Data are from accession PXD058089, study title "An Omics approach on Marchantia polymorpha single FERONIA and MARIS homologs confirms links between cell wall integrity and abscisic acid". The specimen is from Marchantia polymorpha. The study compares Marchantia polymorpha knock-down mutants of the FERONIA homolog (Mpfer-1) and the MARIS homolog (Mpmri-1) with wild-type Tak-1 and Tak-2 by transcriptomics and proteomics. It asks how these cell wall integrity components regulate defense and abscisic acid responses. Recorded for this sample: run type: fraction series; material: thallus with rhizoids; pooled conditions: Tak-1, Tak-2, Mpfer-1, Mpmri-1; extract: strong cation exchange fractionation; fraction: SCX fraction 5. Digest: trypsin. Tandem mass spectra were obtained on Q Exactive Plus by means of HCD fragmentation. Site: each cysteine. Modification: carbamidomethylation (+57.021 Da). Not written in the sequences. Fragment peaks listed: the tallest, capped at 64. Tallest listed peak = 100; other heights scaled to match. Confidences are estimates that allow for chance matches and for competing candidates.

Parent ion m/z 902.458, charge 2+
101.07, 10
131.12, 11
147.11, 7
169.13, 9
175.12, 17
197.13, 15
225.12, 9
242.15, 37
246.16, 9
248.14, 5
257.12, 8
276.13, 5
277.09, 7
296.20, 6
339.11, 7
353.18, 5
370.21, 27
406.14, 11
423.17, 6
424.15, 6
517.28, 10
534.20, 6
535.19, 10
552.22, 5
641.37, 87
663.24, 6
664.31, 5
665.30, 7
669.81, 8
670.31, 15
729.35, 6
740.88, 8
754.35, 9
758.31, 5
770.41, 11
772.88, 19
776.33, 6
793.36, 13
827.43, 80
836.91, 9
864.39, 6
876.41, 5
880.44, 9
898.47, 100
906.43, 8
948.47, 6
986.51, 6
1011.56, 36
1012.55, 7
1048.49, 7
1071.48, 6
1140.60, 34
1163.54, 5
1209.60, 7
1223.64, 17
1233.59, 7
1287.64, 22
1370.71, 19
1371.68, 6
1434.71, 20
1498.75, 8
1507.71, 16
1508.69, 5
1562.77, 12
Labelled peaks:
mz,ion
175.12,y1+
246.16,y2+
641.37,y6+
770.41,y7+
827.43,y8+
898.47,y9+
1011.56,y10+
1140.60,y11+
1287.64,y12+
1434.71,y13+
1562.77,y14+
242.15,b2+
370.21,b3+
517.28,b4+
664.31,b5+
793.36,b6+
906.43,b7+
1163.54,b10+
1223.64,y12-CH4SO+
1370.71,y13-CH4SO+
772.88,y14-H2O++
836.91,y15-H2O++
225.12,b2-NH3+
353.18,b3-NH3+
729.35,b6-CH4SO+
776.33,b6-NH3+
248.14,internal-QF-CO
257.12,internal-QQ
276.13,internal-QF
277.09,internal-M(+15.99)E
406.14,internal-FM(+15.99)E-H2O
423.17,internal-QFM(+15.99)
424.15,internal-FM(+15.99)E
101.07,Imm-Q
Rank 1: IQQFM(+15.99)EIAGEPANLAR [0.99]
Monoisotopic mass: 1802.8985 Da; Share of listed intensity explained: 75%; Bonds covered: 11 of 15; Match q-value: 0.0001; Order not fixed by the main ion series: I1-Q2, P11-L14